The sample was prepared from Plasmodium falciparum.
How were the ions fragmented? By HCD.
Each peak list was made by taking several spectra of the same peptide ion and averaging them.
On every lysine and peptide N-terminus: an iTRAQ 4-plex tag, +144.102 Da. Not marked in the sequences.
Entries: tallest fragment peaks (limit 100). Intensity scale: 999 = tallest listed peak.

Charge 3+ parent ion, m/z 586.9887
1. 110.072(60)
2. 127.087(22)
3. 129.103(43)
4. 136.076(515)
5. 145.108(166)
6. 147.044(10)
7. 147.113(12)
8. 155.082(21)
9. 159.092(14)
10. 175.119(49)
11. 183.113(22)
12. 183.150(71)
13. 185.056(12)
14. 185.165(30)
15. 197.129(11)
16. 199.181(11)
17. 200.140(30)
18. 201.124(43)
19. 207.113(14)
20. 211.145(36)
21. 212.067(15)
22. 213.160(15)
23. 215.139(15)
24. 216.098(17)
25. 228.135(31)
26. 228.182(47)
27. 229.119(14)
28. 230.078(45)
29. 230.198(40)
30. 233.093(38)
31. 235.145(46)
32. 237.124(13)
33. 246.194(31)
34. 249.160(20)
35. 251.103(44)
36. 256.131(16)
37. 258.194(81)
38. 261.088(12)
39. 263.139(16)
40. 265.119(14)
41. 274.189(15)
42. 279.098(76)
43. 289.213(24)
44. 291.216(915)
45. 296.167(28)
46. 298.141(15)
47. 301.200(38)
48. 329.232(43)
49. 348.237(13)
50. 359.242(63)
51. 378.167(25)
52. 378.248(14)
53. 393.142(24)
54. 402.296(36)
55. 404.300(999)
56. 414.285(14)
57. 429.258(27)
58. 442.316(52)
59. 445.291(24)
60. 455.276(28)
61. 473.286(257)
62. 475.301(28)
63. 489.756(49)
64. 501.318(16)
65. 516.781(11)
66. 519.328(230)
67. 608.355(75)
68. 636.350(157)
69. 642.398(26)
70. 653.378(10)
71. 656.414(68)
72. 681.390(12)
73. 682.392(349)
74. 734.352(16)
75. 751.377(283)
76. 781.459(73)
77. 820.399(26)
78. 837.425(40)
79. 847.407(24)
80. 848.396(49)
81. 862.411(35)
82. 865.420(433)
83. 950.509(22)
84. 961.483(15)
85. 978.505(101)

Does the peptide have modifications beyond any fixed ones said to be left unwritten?
Nope.

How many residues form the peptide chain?
Its length is 12 residues.

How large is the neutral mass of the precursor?
1757.944 Da, the result of (m/z minus 1.00728) times 3.

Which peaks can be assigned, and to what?
| m/z | ion |
|---|---|
| 136.08 | immonium Y |
| 145.11 | cleaved tag |
| 185.17 | int LV-CO |
| 200.14 | int NL-CO |
| 201.12 | int DI-CO |
| 213.16 | int LV |
| 216.10 | int TN |
| 228.14 | int NL |
| 229.12 | int DI |
| 230.08 | int DN |
| 230.20 | a1 |
| 235.15 | int VY-CO |
| 251.10 | int YD-CO |
| 258.19 | b1 |
| 263.14 | int VY |
| 274.19 | y1-NH3 |
| 279.10 | int YD |
| 291.22 | y1 |
| 359.24 | b2 |
| 378.17 | int VYD |
| 393.14 | int NYD |
| 404.30 | y2 |
| 445.29 | a3 |
| 455.28 | b3-H2O |
| 473.29 | b3 |
| 501.32 | y3-H2O |
| 519.33 | y3 |
| 608.36 | a4 |
| 636.35 | b4 |
| 682.39 | y4 |
| 734.35 | b5-NH3 |
| 751.38 | b5 |
| 781.46 | y5 |
| 837.43 | a6 |
| 847.41 | b6-H2O |
| 848.40 | b6-NH3 |
| 865.42 | b6 |
| 950.51 | a7 |
| 961.48 | b7-NH3 |
| 978.51 | b7 |

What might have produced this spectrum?
LTNYDNLVYDIK, probability 99%

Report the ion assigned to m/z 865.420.
What appears at m/z 865.420 is b6, namely the first 6 residues (LTNYDN), charge 1+.

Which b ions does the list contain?
b1, b2, b3, b4, b5, b6 and b7.

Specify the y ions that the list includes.
y1, y2, y3, y4 and y5.